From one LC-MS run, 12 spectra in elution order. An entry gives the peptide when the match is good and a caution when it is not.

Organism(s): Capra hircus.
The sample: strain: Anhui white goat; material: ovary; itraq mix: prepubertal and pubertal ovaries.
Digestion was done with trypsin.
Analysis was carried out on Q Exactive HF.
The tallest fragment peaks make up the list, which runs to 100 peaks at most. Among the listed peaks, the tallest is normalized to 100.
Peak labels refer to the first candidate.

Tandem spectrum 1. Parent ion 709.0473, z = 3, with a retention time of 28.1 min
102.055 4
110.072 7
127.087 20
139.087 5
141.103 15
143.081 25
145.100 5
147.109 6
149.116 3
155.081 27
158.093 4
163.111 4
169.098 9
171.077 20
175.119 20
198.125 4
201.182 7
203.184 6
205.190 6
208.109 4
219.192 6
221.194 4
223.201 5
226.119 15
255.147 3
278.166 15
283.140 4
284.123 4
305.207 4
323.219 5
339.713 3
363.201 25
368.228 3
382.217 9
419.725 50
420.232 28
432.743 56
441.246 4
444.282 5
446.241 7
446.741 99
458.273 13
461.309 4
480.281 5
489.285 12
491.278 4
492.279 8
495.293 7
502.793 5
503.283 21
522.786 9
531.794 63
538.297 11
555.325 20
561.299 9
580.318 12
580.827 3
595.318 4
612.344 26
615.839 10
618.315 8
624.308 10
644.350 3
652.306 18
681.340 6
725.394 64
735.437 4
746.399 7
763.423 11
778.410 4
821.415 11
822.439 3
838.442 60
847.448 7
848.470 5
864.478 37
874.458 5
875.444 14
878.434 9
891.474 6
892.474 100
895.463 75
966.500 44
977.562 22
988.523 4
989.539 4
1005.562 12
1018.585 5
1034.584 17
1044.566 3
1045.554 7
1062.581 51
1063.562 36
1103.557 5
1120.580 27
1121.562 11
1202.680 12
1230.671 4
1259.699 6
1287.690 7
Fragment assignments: {"y(1)": 175.119, "y(4)": 458.273, "y(5)": 555.325, "y(5)²⁺": 278.166, "y(6)": 612.344, "y(7)": 725.394, "y(7)²⁺": 363.201, "y(8)": 838.442, "y(8)²⁺": 419.725, "y(9)": 895.463, "y(10)": 966.500, "y(11)": 1063.562, "y(12)": 1120.580, "b(1)": 461.309, "b(5)": 763.423, "b(5)²⁺": 382.217, "b(6)": 892.474, "b(6)²⁺": 446.741, "b(7)": 1005.562, "b(7)²⁺": 503.283, "b(8)": 1062.581, "b(8)²⁺": 531.794, "b(9)²⁺": 580.318, "b(10)": 1230.671, "b(10)²⁺": 615.839, "b(11)": 1287.690, "b(11)²⁺": 644.350, "y(1)-NH3": 158.093, "y(4)-NH3": 441.246, "y(5)-NH3": 538.297, "y(6)-NH3": 595.318, "y(8)-NH3": 821.415, "y(9)-NH3": 878.434, "y(12)-NH3": 1103.557, "b(5)-NH3": 746.399, "b(6)-H2O": 874.458, "b(6)-NH3": 875.444, "b(7)-NH3": 988.523, "b(8)-H2O": 1044.566, "b(8)-NH3": 1045.554, "b(8)-H2O²⁺": 522.786, "a(5)": 735.437, "a(6)": 864.478, "a(7)": 977.562, "a(8)": 1034.584, "a(10)": 1202.680, "a(11)": 1259.699, "int(GP-CO)": 127.087, "int(PA-CO)": 141.103, "int(GP(ox)-CO)": 143.081, "int(GP)": 155.081, "int(PA)": 169.098, "int(GP(ox))": 171.077, "int(GPA)": 226.119, "int(GPAG)": 283.140, "int(GP(ox)P(ox))": 284.123, "imm E": 102.055}
Peptide matches:
  (itraq8)-RGSTGEIGPAGP(ox)P(ox)GPP(ox)GLR [moderate]

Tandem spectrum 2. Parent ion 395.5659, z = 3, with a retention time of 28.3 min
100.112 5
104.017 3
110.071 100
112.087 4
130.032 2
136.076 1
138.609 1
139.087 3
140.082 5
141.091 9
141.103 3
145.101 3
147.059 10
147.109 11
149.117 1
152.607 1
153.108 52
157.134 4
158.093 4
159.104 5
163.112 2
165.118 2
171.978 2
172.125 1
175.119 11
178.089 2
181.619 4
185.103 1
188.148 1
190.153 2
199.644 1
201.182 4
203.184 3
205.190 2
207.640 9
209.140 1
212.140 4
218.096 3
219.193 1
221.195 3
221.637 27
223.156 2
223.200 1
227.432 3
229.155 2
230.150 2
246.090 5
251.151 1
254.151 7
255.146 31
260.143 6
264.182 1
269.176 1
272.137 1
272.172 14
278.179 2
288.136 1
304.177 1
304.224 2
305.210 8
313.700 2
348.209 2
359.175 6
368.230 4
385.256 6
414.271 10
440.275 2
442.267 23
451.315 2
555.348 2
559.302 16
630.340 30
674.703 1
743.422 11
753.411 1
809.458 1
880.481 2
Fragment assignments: {"y(1)": 175.119, "y(2)": 272.172, "y(3)": 385.256, "y(4)": 559.302, "y(5)": 630.340, "y(6)": 743.422, "b(1)": 442.267, "b(1)²⁺": 221.637, "b(2)²⁺": 278.179, "b(3)²⁺": 313.700, "y(1)-NH3": 158.093, "y(2)-NH3": 255.146, "y(3)-NH3": 368.230, "b(2)-H2O²⁺": 269.176, "int(AC(pam)-CO)": 218.096, "int(AC(pam))": 246.090, "int(C(pam)L-CO)": 260.143, "int(C(pam)L)": 288.136, "int(LAC(pam))": 359.175, "imm H": 110.071, "imm R-NH3": 112.087}
Peptide matches:
  (itraq8)-HLAC(pam)LPR [strong]
Elemental formula: C45[13C]7H89N16[15N]O12S; Theoretical neutral mass: 1183.6803 Da; Mass error: -3.7 ppm; Bonds covered: 6 of 6

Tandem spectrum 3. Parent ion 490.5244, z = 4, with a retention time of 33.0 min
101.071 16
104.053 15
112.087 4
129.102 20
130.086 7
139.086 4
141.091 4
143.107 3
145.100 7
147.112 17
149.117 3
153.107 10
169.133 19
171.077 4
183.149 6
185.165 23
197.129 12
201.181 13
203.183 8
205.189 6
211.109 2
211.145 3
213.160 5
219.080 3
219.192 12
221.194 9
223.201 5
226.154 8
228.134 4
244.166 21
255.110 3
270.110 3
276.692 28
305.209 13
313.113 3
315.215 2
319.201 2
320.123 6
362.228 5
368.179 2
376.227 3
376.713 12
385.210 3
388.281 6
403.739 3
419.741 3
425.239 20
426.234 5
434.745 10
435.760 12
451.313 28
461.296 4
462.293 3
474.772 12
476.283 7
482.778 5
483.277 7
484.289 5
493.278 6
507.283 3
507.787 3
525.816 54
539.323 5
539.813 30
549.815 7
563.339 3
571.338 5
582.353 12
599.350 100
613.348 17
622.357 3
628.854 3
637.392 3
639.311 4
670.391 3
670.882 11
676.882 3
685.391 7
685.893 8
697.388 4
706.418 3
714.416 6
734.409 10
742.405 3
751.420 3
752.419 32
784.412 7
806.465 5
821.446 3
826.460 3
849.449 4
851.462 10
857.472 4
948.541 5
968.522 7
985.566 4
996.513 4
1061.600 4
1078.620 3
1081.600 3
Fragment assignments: {"y(1)": 451.313, "y(2)": 582.353, "y(3)": 697.388, "y(4)": 784.412, "b(3)": 637.392, "b(3)²⁺": 319.201, "b(4)": 752.419, "b(4)²⁺": 376.713, "b(5)²⁺": 425.239, "b(6)": 948.541, "b(6)²⁺": 474.772, "b(2)-NH3": 563.339, "b(4)-H2O": 734.409, "imm Q": 101.071, "imm M": 104.053, "tag ion": 305.209}
Peptide matches:
  K(itraq8)FGDPVVQSDMK(itraq8) [moderate]
  (itraq8)-KFGDPVVQSDMK(itraq8) [very weak]

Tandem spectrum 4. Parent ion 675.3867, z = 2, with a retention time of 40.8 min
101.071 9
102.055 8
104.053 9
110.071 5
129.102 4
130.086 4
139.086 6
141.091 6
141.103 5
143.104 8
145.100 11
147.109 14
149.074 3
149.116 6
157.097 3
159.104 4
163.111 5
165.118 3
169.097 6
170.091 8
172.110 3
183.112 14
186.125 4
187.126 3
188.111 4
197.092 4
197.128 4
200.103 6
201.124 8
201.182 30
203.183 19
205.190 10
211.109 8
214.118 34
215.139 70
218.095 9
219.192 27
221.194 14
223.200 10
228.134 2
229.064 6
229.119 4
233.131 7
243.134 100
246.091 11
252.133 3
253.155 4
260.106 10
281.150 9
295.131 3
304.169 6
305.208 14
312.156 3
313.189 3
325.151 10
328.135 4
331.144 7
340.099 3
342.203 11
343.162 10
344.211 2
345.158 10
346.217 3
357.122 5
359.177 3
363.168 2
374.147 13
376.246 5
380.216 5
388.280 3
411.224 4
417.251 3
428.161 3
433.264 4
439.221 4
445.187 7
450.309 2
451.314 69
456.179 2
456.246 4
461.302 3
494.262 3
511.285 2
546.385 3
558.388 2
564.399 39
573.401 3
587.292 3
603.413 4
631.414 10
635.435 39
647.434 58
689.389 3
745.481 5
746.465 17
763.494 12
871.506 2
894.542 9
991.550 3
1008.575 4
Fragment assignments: {"y(1)": 451.314, "y(2)": 564.399, "y(3)": 635.435, "y(4)": 763.494, "y(5)": 894.542, "y(6)": 1008.575, "b(2)": 243.134, "b(3)": 342.203, "b(4)": 456.246, "b(5)": 587.292, "y(4)-H2O": 745.481, "y(4)-NH3": 746.465, "y(6)-NH3": 991.550, "b(4)-NH3": 439.221, "a(2)": 215.139, "int(QAL)": 313.189, "int(EVN-H2O)": 325.151, "int(MQA)": 331.144, "int(EVN)": 343.162, "int(VNM)": 345.158, "int(NMQ)": 374.147, "int(NMQA)": 445.187, "imm Q": 101.071, "imm E": 102.055, "imm M": 104.053}
Peptide matches:
  LEVNMQALK(itraq8) [very strong]
Elemental formula: C52[13C]7H104N15[15N]O17S; Theoretical neutral mass: 1348.7691 Da; Mass error: -7.6 ppm; Bonds covered: 7 of 8

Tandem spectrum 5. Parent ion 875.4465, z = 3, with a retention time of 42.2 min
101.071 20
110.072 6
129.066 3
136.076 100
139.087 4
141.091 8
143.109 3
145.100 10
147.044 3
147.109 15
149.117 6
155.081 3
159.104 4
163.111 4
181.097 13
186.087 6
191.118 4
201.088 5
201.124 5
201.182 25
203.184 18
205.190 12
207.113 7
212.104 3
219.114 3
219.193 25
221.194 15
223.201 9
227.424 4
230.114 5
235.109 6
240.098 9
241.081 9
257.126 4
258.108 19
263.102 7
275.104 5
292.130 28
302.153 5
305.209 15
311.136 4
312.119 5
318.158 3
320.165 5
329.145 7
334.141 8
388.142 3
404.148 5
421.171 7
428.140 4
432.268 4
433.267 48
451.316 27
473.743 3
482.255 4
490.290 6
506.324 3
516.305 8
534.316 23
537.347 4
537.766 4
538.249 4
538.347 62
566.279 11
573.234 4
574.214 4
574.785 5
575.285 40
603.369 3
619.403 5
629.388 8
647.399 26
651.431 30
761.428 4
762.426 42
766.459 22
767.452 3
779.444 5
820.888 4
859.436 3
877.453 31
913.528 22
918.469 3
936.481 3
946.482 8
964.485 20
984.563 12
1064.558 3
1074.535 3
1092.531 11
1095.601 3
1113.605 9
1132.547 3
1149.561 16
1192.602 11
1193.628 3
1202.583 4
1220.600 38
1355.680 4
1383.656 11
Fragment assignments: {"y(1)": 451.316, "y(2)": 538.347, "y(3)": 651.431, "y(4)": 766.459, "y(5)": 913.528, "y(6)": 984.563, "y(7)": 1113.605, "b(1)": 433.267, "b(2)": 534.316, "b(3)": 647.399, "b(4)": 762.426, "b(5)": 877.453, "b(6)": 964.485, "b(8)": 1149.561, "b(9)": 1220.600, "b(10)": 1383.656, "y(7)-H2O": 1095.601, "b(2)-H2O": 516.305, "b(3)-H2O": 629.388, "b(5)-H2O": 859.436, "b(6)-H2O": 946.482, "b(7)-H2O": 1074.535, "b(8)-NH3": 1132.547, "b(9)-H2O": 1202.583, "a(2)": 506.324, "a(3)": 619.403, "a(9)": 1192.602, "int(GA)": 129.066, "int(QG)": 186.087, "int(EA)": 201.088, "int(IS)": 201.124, "int(AY-CO)": 207.113, "int(QE-CO)": 230.114, "int(AY)": 235.109, "int(QE-H2O)": 240.098, "int(QE)": 258.108, "int(FD)": 263.102, "int(YQ)": 292.130, "int(QEA-H2O)": 311.136, "int(QEA)": 329.145, "int(AFD)": 334.141, "int(N(deam)SQG)": 388.142, "int(YQE)": 421.171, "imm Q": 101.071, "imm Y": 136.076, "tag ion": 305.209}
Peptide matches:
  (itraq8)-QTIDN(deam)SQGAYQEAFDISK(itraq8) [very strong]
Elemental formula: C100[13C]14H178N28[15N]2O40; Theoretical neutral mass: 2623.3227 Da; Mass error: -1.9 ppm; Bonds covered: 16 of 17

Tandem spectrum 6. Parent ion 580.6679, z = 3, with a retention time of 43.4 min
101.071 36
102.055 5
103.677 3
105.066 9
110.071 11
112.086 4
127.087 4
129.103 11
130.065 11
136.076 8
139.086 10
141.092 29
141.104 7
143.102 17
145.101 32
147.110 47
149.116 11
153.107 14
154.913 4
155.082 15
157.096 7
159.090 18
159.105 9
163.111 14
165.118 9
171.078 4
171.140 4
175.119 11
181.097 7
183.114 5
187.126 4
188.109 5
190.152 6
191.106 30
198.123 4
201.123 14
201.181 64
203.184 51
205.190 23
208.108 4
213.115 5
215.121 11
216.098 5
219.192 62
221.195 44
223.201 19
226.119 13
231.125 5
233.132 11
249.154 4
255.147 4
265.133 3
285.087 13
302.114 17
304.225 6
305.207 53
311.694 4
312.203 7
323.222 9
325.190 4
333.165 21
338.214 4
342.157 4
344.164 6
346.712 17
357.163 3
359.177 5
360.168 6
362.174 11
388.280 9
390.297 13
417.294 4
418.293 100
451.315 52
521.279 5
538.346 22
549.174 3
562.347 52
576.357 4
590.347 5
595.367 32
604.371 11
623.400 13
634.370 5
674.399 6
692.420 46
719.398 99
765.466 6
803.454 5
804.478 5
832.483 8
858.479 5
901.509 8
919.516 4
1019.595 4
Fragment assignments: {"y(1)": 451.315, "y(2)": 538.346, "y(3)": 595.367, "y(4)": 692.420, "y(4)²⁺": 346.712, "b(1)": 418.293, "b(2)": 604.371, "b(3)": 719.398, "b(4)": 832.483, "b(5)": 919.516, "y(5)-NH3": 803.454, "b(5)-H2O": 901.509, "a(1)": 390.297, "imm Q": 101.071, "imm W": 159.090}
Peptide matches:
  (itraq8)-IWDISQPGSK(itraq8) picked at isotope +1 [very strong]
Elemental formula: C65[13C]14H127N19[15N]2O22; Theoretical neutral mass: 1737.9875 Da; Bonds covered: 9 of 9

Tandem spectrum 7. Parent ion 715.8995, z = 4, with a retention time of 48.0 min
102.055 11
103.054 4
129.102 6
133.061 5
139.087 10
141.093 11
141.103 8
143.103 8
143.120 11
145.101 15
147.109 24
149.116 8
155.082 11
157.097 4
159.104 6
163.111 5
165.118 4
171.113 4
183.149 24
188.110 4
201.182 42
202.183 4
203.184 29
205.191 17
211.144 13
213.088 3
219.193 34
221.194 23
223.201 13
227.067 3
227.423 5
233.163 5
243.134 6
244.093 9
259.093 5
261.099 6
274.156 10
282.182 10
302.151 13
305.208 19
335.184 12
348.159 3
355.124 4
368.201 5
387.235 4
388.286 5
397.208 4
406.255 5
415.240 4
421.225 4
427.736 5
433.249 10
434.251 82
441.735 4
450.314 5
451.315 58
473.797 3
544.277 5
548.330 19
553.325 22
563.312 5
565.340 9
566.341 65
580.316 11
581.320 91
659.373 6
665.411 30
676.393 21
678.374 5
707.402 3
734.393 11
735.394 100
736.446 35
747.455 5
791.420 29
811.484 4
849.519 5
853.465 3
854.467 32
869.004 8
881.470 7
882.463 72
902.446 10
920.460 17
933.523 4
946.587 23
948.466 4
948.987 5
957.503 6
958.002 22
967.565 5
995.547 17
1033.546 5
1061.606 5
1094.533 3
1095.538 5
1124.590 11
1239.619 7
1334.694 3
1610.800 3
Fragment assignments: {"y(1)": 451.315, "y(2)": 566.341, "y(3)": 665.411, "y(4)": 736.446, "y(5)": 849.519, "y(6)": 946.587, "y(6)²⁺": 473.797, "y(7)": 1061.606, "y(8)²⁺": 747.455, "y(9)²⁺": 811.484, "y(10)²⁺": 869.004, "y(11)²⁺": 933.523, "b(1)": 434.251, "b(2)": 581.320, "b(3)": 678.374, "b(4)": 735.394, "b(5)": 882.463, "b(6)": 995.547, "b(7)": 1124.590, "b(8)": 1239.619, "b(11)²⁺": 958.002, "y(2)-H2O": 548.330, "b(2)-H2O": 563.312, "b(11)-H2O²⁺": 948.987, "a(1)": 406.255, "a(2)": 553.325, "a(4)": 707.402, "a(5)": 854.467, "int(PG)": 155.082, "int(AV)": 171.113, "int(PL-CO)": 183.149, "int(PL)": 211.144, "int(DP)": 213.088, "int(LE)": 243.134, "int(N(deam)Q)": 244.093, "int(PLA)": 282.182, "int(FPG)": 302.151, "int(DPLA)": 397.208, "int(PGFLE)": 544.277, "int(N(deam)QK(itraq8))": 676.393, "int(N(deam)QK(itraq8)D)": 791.420, "imm E": 102.055}
Peptide matches:
  (itraq8)-EFPGFLEN(deam)QK(itraq8)DPLAVDK(itraq8) [very strong]
Elemental formula: C110[13C]21H206N29[15N]3O38; Theoretical neutral mass: 2859.5786 Da; Mass error: -3.4 ppm; Bonds covered: 16 of 16

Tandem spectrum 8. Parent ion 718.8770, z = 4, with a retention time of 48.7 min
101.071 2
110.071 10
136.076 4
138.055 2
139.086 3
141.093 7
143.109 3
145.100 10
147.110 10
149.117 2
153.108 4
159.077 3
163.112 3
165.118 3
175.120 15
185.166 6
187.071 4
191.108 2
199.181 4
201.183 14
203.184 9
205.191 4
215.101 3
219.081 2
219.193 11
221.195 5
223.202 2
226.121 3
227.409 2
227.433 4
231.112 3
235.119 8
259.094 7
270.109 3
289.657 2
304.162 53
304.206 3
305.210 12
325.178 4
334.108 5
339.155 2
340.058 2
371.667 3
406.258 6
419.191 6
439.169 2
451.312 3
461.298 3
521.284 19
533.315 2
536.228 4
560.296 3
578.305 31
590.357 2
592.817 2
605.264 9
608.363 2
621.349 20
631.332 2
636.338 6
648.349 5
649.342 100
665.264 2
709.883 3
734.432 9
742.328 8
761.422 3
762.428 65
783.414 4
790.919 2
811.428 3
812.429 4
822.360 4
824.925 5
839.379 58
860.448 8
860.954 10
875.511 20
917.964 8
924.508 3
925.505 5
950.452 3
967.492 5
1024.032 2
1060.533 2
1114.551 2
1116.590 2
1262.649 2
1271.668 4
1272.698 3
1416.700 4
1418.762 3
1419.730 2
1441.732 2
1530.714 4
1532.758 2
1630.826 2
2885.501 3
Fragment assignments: {"y(1)": 175.120, "y(2)": 304.162, "y(3)": 419.191, "y(4)": 605.264, "y(5)": 742.328, "y(5)²⁺": 371.667, "y(6)": 839.379, "y(7)": 1271.668, "y(7)²⁺": 636.338, "y(8)": 1418.762, "y(8)²⁺": 709.883, "y(9)²⁺": 783.414, "b(1)": 406.258, "b(2)": 521.284, "b(3)": 578.305, "b(4)": 649.342, "b(5)": 762.428, "b(6)": 875.511, "y(6)-NH3": 822.360, "b(3)-H2O": 560.296, "b(4)-H2O": 631.332, "a(4)": 621.349, "a(5)": 734.432, "int(N(deam)A-CO)": 159.077, "int(N(deam)A)": 187.071, "int(VN(deam))": 215.101, "int(AM(ox))": 219.081, "int(PH)": 235.119, "int(N(deam)AM(ox))": 334.108, "int(HWD)": 439.169, "int(PHWD)": 536.228, "int(PHWDE)": 665.264, "imm H": 110.071, "tag ion": 305.210}
Peptide matches:
  (itraq8)-TDGALLVN(deam)AM(ox)FFK(itraq8)PHWDER [weak]
  (itraq8)-TDGALLVNAM(ox)FFK(itraq8)PHWDER picked at isotope +1 [very weak]

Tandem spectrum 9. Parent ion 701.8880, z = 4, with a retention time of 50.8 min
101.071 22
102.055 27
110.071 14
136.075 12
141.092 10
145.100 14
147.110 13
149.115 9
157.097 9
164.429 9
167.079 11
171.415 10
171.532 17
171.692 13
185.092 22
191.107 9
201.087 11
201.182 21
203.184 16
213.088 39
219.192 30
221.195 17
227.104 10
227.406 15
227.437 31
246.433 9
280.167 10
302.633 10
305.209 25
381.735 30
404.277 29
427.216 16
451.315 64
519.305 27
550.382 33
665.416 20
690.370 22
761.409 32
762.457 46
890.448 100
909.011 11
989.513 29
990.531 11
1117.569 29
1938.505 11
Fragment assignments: {"y(1)": 451.315, "y(2)": 550.382, "y(3)": 665.416, "y(4)": 762.457, "y(4)²⁺": 381.735, "b(1)": 404.277, "b(2)": 519.305, "b(5)": 690.370, "b(6)": 761.409, "b(7)": 890.448, "b(8)": 989.513, "b(9)": 1117.569, "int(PS-CO)": 157.097, "int(PS-H2O)": 167.079, "int(PS)": 185.092, "int(AE)": 201.087, "int(PD)": 213.088, "int(PSLE)": 427.216, "imm Q": 101.071, "imm E": 102.055, "tag ion": 305.209}
Peptide matches:
  (itraq8)-VDGGGAEVQLPSLEGGLSAPDVK(itraq8) picked at isotope +1 [very strong]
Elemental formula: C108[13C]14H203N31[15N]2O41; Theoretical neutral mass: 2802.5225 Da; Bonds covered: 11 of 22

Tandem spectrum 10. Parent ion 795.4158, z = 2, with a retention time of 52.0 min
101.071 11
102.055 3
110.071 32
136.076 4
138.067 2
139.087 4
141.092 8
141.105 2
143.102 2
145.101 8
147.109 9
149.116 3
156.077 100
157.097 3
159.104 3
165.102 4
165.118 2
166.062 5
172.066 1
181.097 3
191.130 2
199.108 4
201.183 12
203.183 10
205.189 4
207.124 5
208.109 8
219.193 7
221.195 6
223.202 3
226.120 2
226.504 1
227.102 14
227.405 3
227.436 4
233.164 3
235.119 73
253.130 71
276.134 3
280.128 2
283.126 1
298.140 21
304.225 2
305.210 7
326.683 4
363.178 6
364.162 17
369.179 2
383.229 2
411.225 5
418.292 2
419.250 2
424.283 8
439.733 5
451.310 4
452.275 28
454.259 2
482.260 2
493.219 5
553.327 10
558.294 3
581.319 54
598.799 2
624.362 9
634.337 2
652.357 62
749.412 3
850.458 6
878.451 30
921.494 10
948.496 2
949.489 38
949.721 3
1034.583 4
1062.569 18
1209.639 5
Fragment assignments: {"y(1)": 156.077, "y(2)": 253.130, "b(1)": 452.275, "b(2)": 581.319, "b(3)": 652.357, "b(4)": 749.412, "b(5)": 878.451, "b(6)": 949.489, "b(7)": 1062.569, "b(8)": 1209.639, "y(1)-H2O": 138.067, "y(2)-H2O": 235.119, "y(3)-H2O": 363.178, "y(3)-NH3": 364.162, "a(1)": 424.283, "a(2)": 553.327, "a(3)": 624.362, "a(5)": 850.458, "a(6)": 921.494, "a(7)": 1034.583, "int(PE-CO)": 199.108, "int(PE)": 227.102, "int(FQ)": 276.134, "int(EAP-H2O)": 280.128, "int(EAP)": 298.140, "imm Q": 101.071, "imm E": 102.055, "imm H": 110.071, "tag ion": 305.210}
Peptide matches:
  (itraq8)-FEAPEALFQPH [very strong]
Elemental formula: C68[13C]7H108N17[15N]O20; Theoretical neutral mass: 1588.8192 Da; Mass error: -1.4 ppm; Bonds covered: 10 of 10; Cleavage: one end was not made by the enzyme

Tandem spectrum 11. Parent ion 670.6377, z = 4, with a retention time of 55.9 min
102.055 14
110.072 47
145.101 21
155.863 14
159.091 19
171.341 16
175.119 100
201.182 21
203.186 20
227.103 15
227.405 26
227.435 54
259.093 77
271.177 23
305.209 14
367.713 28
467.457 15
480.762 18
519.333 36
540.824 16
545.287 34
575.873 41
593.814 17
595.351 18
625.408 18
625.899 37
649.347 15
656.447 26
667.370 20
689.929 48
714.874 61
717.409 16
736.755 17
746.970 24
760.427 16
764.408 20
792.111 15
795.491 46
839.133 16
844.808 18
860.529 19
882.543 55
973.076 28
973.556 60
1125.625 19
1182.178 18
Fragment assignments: {"y(1)": 175.119, "y(6)": 656.447, "y(8)": 882.543, "y(11)²⁺": 625.899, "y(13)²⁺": 746.970, "y(14)²⁺": 795.491, "y(17)²⁺": 973.076, "b(3)²⁺": 367.713, "b(5)²⁺": 480.762, "b(6)²⁺": 545.287, "b(7)²⁺": 593.814, "b(9)²⁺": 714.874, "b(10)²⁺": 764.408, "y(2)-NH3": 271.177, "b(3)-NH3": 717.409, "int(PE)": 227.103, "int(EE)": 259.093, "imm E": 102.055, "imm W": 159.091}
Peptide matches:
  (itraq8)-SWRPEEPIEVIRPEIAALIR picked at isotope +1 [strong]
Elemental formula: C115[13C]7H200N33[15N]O33; Theoretical neutral mass: 2677.5222 Da; Bonds covered: 9 of 19

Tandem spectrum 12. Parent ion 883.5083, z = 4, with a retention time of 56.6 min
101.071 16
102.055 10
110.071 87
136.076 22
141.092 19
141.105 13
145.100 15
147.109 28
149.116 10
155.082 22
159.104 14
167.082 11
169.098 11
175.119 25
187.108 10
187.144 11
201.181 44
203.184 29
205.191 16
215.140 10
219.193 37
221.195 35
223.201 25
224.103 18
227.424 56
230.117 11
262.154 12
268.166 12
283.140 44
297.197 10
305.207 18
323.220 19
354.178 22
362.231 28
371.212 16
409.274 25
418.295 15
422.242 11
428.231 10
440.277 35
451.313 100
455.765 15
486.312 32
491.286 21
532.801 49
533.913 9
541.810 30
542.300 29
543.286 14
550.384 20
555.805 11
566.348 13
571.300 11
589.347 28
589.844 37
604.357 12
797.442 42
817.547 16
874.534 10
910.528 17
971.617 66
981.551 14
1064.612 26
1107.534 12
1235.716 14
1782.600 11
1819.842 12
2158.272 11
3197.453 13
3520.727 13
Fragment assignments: {"y(1)": 451.313, "y(2)": 550.384, "y(5)": 817.547, "y(5)²⁺": 409.274, "y(7)": 971.617, "y(7)²⁺": 486.312, "b(1)": 362.231, "b(6)": 797.442, "b(7)": 910.528, "b(8)": 981.551, "b(9)-H2O": 1064.612, "int(PGL)": 268.166, "int(PGQ)": 283.140, "int(APGQ)": 354.178, "imm Q": 101.071}
Peptide matches:
  (itraq8)-GPPPSGIATLVSGIAGGGAPGQAPGSVPGPGLVK(itraq8) picked at isotope +2 [weak]